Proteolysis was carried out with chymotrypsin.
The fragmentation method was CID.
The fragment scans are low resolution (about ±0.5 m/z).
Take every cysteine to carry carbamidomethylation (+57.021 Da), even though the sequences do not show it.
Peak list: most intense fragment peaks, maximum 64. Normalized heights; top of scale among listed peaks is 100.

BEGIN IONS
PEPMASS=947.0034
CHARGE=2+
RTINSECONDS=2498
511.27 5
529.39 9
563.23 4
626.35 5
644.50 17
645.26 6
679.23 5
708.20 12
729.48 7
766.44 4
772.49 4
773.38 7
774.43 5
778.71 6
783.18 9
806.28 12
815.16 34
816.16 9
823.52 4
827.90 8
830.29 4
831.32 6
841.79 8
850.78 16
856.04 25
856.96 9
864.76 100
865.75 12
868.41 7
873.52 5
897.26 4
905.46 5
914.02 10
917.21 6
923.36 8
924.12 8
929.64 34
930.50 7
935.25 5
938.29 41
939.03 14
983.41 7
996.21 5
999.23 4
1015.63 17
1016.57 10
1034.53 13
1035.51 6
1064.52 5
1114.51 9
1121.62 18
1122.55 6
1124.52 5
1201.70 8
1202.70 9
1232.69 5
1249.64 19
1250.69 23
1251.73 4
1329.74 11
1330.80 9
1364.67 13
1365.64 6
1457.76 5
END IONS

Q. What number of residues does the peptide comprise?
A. The peptide is 16 residues long.

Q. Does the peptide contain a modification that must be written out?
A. No.

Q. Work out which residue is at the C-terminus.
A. F, phenylalanine.

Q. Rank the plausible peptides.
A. {"SKLTVDKSRWQQGNVF": 0.99}

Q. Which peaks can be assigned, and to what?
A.
511.27,b5-H2O
529.39,b5
626.35,b6-H2O
644.50,b6
772.49,b7
783.18,y13²⁺
815.16,b14²⁺
864.76,b15²⁺
938.29,parent-H2O²⁺
1015.63,b9
1016.57,b9 M+1
1034.53,y8
1035.51,y8 M+1
1121.62,y9
1122.55,y9 M+1
1201.70,b10
1232.69,y10-NH3
1249.64,y10
1329.74,b11
1330.80,b11 M+1
1364.67,y11
1365.64,y11 M+1
1457.76,b12

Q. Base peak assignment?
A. Assignment for m/z 864.76: b15²⁺, i.e. the first 15 residues (SKLTVDKSRWQQGNV), charge 2+.